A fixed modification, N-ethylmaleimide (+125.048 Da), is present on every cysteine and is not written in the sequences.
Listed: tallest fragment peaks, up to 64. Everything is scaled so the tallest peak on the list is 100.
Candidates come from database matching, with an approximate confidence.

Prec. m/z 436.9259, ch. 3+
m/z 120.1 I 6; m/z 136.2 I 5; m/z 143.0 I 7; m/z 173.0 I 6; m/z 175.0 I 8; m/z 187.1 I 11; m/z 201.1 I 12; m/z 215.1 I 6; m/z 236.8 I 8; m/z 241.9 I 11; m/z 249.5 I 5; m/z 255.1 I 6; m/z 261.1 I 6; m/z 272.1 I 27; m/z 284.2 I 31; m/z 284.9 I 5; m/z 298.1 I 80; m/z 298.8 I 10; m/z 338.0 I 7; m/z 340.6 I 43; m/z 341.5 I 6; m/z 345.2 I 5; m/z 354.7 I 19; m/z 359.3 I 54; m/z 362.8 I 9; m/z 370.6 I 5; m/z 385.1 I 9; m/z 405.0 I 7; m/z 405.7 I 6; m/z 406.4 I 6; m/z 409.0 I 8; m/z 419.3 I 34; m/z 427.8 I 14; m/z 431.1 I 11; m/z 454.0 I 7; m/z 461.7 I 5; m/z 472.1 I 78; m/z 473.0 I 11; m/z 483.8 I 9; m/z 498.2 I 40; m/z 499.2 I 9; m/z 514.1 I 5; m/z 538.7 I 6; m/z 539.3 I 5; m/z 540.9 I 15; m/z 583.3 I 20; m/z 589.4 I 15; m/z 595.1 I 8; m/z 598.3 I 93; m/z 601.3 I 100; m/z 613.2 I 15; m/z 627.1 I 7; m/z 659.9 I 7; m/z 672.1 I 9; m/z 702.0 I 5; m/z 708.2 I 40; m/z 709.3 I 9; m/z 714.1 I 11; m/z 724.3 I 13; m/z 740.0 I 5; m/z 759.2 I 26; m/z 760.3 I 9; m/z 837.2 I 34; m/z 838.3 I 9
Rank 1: IDRLPLELSPR (85%); or IDRLPIELSPR (15%)
I/L variants: identical fragment masses.
Modifications: none
Chemical formula: C58H101N17O17
Calculated mass: 1307.7561 Da
Precursor error: -0.2 ppm
Explained intensity: 66%
Bonds covered: 10 of 10
Observed mass: 1307.756 Da
Identified fragments (best match):
y1	175.0
y2	272.1
y3	359.3
y4	472.1
y5	601.3
y6	714.1
y7++	406.4
y9++	540.9
y10++	598.3
b3	385.1
b4	498.2
b4++	249.5
b5	595.1
b5++	298.1
b6	708.2
b6++	354.7
b7	837.2
b7++	419.3
y2-NH3	255.1
y10-H2O++	589.4
a2	201.1
precursor-H2O+++	431.1
y4 M+1	473.0
b4 M+1	499.2
b6 M+1	709.3
b7 M+1	838.3

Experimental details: Digestion of the proteins employed trypsin. Mass spectrometer Orbitrap Fusion Lumos, fragmentation HCD. Fragment tolerance: 0.5 m/z.